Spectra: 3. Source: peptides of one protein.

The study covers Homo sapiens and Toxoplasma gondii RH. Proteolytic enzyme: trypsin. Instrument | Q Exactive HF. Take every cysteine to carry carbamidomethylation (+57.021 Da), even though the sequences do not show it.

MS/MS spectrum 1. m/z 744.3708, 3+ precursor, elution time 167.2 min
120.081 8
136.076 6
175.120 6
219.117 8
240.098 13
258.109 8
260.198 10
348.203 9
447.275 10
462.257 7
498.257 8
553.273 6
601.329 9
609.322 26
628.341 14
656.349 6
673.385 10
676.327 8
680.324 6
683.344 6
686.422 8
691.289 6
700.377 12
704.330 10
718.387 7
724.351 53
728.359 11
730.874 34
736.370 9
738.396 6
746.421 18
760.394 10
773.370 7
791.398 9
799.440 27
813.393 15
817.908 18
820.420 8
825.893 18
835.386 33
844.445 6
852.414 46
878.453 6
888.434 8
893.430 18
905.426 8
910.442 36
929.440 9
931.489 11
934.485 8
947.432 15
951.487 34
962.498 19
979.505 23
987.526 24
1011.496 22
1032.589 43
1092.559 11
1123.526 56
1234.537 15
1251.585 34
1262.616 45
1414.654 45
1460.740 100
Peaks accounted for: 260.198 is y2 +LK, 462.257 is y4 +SD, 609.322 is y5 +F, 724.351 is y6 +D, 852.414 is y7 +Q, 951.487 is y8 +V, 1123.526 is y10 +GD, 1251.585 is y11 +Q, 1414.654 is y12 +Y, 825.893 is y14++ +HV, 258.109 is b2 +EQ, 718.387 is b6, 835.386 is y7-NH3, 240.098 is b2-H2O, 700.377 is b6-H2O, 799.440 is b7-H2O, 962.498 is b8-H2O, 1262.616 is b11-H2O, 348.203 is internal PLH, 447.275 is internal PLHV, 738.396 is internal PLHVYQ, 120.081 is immonium F, 136.076 is immonium Y
Best candidate: EQLPLHVYQGDVQDFSDLK
Est. probability: 99%

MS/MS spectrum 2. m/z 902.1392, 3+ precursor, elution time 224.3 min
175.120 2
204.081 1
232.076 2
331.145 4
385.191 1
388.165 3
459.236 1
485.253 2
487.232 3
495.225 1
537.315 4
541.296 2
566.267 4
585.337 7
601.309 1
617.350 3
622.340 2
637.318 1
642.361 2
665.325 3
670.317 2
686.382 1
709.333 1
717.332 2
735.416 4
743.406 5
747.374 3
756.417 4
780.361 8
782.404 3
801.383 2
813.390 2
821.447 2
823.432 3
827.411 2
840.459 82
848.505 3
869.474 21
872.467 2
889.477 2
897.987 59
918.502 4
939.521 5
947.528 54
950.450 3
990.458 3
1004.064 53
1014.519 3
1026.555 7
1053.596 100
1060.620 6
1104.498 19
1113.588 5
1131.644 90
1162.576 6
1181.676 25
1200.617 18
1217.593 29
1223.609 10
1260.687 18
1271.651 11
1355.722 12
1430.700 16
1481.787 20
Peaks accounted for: 175.120 is y1 +R, 585.337 is y5, 686.382 is y6 +T, 743.406 is y7 +G, 840.459 is y8 +P, 939.521 is y9 +V, 1026.555 is y10 +S, 1113.588 is y11 +S, 1200.617 is y12 +S, 1271.651 is y13 +A, 1481.787 is y15 +PL, 566.267 is b5, 665.325 is b6 +V, 780.361 is b7 +D, 1223.609 is b11, 823.432 is y8-NH3, 385.191 is b4-H2O, 495.225 is internal PSFY
Best candidate: APSFYVDPAKFPLASSSVPGTPLAER
Est. probability: 99%

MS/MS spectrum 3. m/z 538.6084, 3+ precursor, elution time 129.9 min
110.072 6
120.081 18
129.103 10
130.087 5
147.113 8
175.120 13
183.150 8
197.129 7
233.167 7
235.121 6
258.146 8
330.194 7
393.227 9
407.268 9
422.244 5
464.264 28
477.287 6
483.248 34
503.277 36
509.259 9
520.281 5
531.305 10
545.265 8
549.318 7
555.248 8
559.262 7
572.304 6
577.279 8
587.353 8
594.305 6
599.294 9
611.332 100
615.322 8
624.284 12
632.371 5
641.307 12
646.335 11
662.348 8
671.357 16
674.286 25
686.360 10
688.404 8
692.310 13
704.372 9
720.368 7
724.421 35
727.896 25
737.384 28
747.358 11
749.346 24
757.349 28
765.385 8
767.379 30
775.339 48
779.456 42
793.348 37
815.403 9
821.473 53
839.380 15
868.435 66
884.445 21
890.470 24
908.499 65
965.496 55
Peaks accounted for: 175.120 is y1 +R, 464.264 is y4 +FAA, 611.332 is y5 +F, 724.421 is y6 +I, 821.473 is y7 +P, 235.121 is b2 +HP, 577.279 is b5 +LND, 692.310 is b6 +D, 793.348 is b7 +T, 720.368 is b13++, 594.305 is y5-NH3, 330.194 is b3-H2O, 559.262 is b5-H2O, 674.286 is b6-H2O, 775.339 is b7-H2O, 555.248 is internal PLNDD, 110.072 is immonium H, 120.081 is immonium F
Best candidate: HPLNDDTPIFFAAR
Est. probability: 99%

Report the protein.
DHHC zinc finger domain-containing protein (BN1205_014050, B9PY64, Toxoplasma gondii).

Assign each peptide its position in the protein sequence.
HPLNDDTPIFFAAR (188-201), APSFYVDPAKFPLASSSVPGTPLAER (811-836), EQLPLHVYQGDVQDFSDLK (923-941).

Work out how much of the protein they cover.
Coverage by residue: 59 of 971 (6%).